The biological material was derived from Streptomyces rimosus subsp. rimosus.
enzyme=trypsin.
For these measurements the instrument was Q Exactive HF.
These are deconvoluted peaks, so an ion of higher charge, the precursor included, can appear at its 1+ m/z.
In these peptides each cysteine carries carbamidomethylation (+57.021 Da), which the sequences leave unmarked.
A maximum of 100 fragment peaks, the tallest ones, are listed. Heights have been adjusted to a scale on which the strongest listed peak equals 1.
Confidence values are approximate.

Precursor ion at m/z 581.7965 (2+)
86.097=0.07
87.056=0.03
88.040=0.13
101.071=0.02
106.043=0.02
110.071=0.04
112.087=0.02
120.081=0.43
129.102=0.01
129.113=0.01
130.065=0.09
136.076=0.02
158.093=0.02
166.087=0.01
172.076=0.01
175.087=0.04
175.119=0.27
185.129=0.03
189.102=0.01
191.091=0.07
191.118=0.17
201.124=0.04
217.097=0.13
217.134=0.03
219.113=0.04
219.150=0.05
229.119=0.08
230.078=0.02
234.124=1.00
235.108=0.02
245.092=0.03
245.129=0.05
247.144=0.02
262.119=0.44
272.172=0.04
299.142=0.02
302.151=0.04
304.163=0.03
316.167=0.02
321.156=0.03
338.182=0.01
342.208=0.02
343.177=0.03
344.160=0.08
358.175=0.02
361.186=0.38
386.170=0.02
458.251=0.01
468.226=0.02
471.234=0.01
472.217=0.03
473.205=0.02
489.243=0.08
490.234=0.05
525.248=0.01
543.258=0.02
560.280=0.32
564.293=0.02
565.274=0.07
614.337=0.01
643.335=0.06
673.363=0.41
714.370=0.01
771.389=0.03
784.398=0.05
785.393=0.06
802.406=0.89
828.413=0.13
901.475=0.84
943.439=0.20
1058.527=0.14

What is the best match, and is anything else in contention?
NFVELAQGER
Conf.: firm, 99%

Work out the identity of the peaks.
175.12 y1 +R | 304.16 y2 +E | 489.24 y4 +QG | 560.28 y5 +A | 673.36 y6 +L | 901.48 y8 +VE | 262.12 b2 +NF | 361.19 b3 +V | 490.23 b4 +E | 802.41 b7 +LAQ | 158.09 y1-NH3 | 471.23 y4-H2O | 543.26 y5-NH3 | 245.09 b2-NH3 | 343.18 b3-H2O | 344.16 b3-NH3 | 472.22 b4-H2O | 473.21 b4-NH3 | 784.40 b7-H2O | 785.39 b7-NH3 | 87.06 a1 | 234.12 a2 | 185.13 internal LA | 201.12 internal VE-CO | 219.15 internal FV-CO | 229.12 internal VE | 247.14 internal FV | 386.17 internal AQGE | 86.10 immonium L/I | 101.07 immonium Q | 112.09 immonium R-NH3 | 120.08 immonium F | 129.11 immonium R